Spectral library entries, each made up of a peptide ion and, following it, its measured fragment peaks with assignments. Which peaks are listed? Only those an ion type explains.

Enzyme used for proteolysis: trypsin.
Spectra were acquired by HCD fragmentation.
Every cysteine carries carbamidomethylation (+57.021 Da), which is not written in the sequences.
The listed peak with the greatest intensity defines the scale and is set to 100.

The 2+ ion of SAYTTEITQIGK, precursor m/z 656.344
101.07[5] [immonium Q]
102.06[6] [immonium E]
129.10[12] [y1-H2O]
130.09[6] [y1-NH3]
131.08[20] [a2]
136.08[100] [immonium Y]
147.11[10] [y1]
159.08[15] [b2]
171.11[5] [internal IG]
185.09[4] [internal TT-H2O]
186.12[4] [y2-H2O]
197.13[3] [internal IT-H2O]
203.10[4] [internal TT]
204.13[17] [y2]
213.09[5] [internal TE-H2O]
215.14[3] [internal IT]
230.11[5] [internal TQ]
231.10[4] [internal TE]
237.12[14] [internal YT-CO]
243.13[3] [internal EI]
247.11[4] [internal YT-H2O]
265.12[10] [internal YT]
304.13[3] [b3-H2O]
317.22[11] [y3]
322.14[7] [b3]
325.19[3] [internal ITQ-H2O]
343.20[5] [internal ITQ]
423.19[4] [b4]
428.25[3] [y4-NH3]
445.28[3] [y4]
546.33[13] [y5]
659.41[11] [y6]
788.45[10] [y7]
889.50[17] [y8]
990.55[13] [y9]
1153.60[3] [y10]
Reliability: 0.99

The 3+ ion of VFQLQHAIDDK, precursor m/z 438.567
101.07[17] [immonium Q]
110.07[18] [immonium H]
120.08[100] [immonium F]
129.10[26] [y1-H2O]
130.09[16] [y1-NH3]
147.11[24] [y1]
189.09[7] [y3++]
214.16[5] [internal QL-CO]
219.15[26] [a2]
242.15[5] [internal QL]
244.13[5] [y2-H2O]
245.11[4] [y2-NH3]
247.14[4] [b2]
262.14[34] [y2]
276.13[17] [internal FQ]
322.19[3] [internal HAI]
377.17[9] [y3]
450.25[3] [internal LQHA]
490.25[10] [y4]
525.27[5] [y9-H2O++]
525.77[9] [y9-NH3++]
561.29[14] [y5]
607.81[4] [y10++]
698.35[13] [y6]
809.38[5] [y7-NH3]
826.41[3] [y7]
939.49[7] [y8]
Reliability: 0.99

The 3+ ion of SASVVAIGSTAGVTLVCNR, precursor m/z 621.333
131.08[25] [a2]
159.08[36] [b2]
175.12[44] [y1]
228.10[52] [b3-H2O]
246.11[24] [b3]
258.15[13] [internal ASV]
327.17[37] [b4-H2O]
449.19[51] [y3]
497.27[20] [b6-H2O]
515.28[13] [b6]
548.26[100] [y4]
661.35[58] [y5]
762.39[99] [y6]
808.94[13] [y16++]
809.45[16] [y16++ M+1]
861.46[13] [y7]
918.49[68] [y8]
989.52[19] [y9]
1090.56[14] [y10]
1234.62[18] [y12]
Reliability: 0.99

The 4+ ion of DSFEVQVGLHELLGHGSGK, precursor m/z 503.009
147.11[36] [y1]
175.07[100] [a2]
185.06[20] [b2-H2O]
203.07[36] [b2]
291.17[20] [y3]
308.17[25] [internal GLH]
332.12[36] [b3-H2O]
339.17[43] [internal EVQ-H2O]
348.19[78] [y4]
357.18[16] [internal EVQ]
407.24[17] [internal VGLH]
437.22[23] [internal GLHE]
517.77[76] [y10++]
542.27[87] [y6]
602.82[74] [y12++]
643.35[16] [y13-H2O++]
652.36[60] [y13++]
655.36[51] [y7]
707.39[31] [y14-H2O++]
707.88[68] [y14-NH3++]
765.92[34] [y15++]
768.44[37] [y8]
897.48[53] [y9]
1034.53[28] [y10]
Reliability: 0.99